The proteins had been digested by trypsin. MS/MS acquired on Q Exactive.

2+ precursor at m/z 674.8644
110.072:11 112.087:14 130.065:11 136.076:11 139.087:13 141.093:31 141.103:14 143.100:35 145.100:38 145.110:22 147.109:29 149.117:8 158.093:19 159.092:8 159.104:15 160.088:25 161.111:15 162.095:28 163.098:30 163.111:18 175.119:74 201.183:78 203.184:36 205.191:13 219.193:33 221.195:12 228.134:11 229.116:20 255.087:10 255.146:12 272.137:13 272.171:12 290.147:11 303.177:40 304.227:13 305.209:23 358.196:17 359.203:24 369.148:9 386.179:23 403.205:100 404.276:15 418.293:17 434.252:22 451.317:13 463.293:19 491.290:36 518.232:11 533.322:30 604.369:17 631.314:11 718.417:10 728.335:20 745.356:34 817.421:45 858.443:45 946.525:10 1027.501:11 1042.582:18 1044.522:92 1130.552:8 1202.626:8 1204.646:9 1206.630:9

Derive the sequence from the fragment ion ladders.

The precursor ion (m/z 674.8644, charge 2+) has a neutral mass of 1347.714 Da.

y-ion ladder, read starting at the C-terminus, from H2O plus a proton (19.018):
y1 175.119: +156.101 = R
y3 403.205: +228.086 = a gap, perhaps M + P, or N + N
y4 518.232: +115.027 = D
y5 631.314: +113.082 = L/I
y6 745.356: +114.042 = N
y7 858.443: +113.087 = L/I
End of the y ladder to MH+: 490.28 = W with the terminal +304.21

b fragments, read from the N-terminus, starting with one proton (1.007):
b1 491.290: +490.283 = W with the terminal +304.21
b2 604.369: +113.079 = L/I
b3 718.417: +114.048 = N
b5 946.525: +228.108 = a gap, perhaps D + L/I, or E + V, or M + P
Difference between MH+ less water and the last b ion: 384.19 = a gap, left open

Partial sequence: (itraq8)-WLNLD[228.086]R. Mass does not tell L from I, so L stands for either.

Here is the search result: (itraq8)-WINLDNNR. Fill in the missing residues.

228.086: NN, 228.086 by calculation
Whole peptide: calculated 1347.720 Da, measured 1347.714.

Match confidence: 0.99
Fragment ions:
112.09 → imm R-NH3
158.09 → y1-NH3
159.09 → imm W
175.12 → y1
272.14 → y2-NH3
386.18 → y3-NH3
403.21 → y3
463.29 → a1
491.29 → b1
518.23 → y4
604.37 → b2
631.31 → y5
718.42 → b3
728.34 → y6-NH3
745.36 → y6
858.44 → y7
946.53 → b5